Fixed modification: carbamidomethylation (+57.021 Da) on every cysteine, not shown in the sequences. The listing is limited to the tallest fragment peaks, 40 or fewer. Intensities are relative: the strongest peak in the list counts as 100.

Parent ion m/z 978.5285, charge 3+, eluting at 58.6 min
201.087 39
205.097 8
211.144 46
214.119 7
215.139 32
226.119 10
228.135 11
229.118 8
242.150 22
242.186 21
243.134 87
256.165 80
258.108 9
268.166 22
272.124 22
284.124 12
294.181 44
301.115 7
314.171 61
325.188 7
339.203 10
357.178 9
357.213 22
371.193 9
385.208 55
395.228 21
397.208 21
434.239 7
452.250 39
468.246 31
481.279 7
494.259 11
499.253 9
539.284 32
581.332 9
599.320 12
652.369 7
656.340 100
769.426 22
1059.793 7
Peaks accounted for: 294.181 = y(2) +FK | 395.228 = y(3) +T | 452.250 = y(4) +G | 599.320 = y(5) +F | 656.340 = y(6) +G | 769.426 = y(7) +I | 256.165 = b(3) +AAL | 385.208 = b(4) +E | 434.239 = y(4)-H2O | 539.284 = b(6)-H2O | 652.369 = b(7)-H2O | 357.213 = a(4) | 201.087 = int EA | 205.097 = int GF | 215.139 = int TL | 228.135 = int QV | 229.118 = int VE | 242.150 = int QL | 242.186 = int LK | 243.134 = int LE | 258.108 = int EGA | 301.115 = int GDQ | 314.171 = int ALE | 357.178 = int GAVE | 371.193 = int EGAL
Proposed sequence: AALEATLGAVEGALKEGDQVQLIGFGTFK
Estimated confidence: 0.90
Elemental formula: C132H213N33O42; Theoretical neutral mass: 2932.5546 Da; Error: +3.1 ppm; Intensity explained: 77%; Cleavages seen: 8 of 28; Taxon: Vibrio anguillarum; Measured neutral mass: 2932.564 Da

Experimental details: The sample comes from Vibrio anguillarum. Proteins were subjected to digestion with trypsin. MS2 spectra: HCD, acquired on Q Exactive.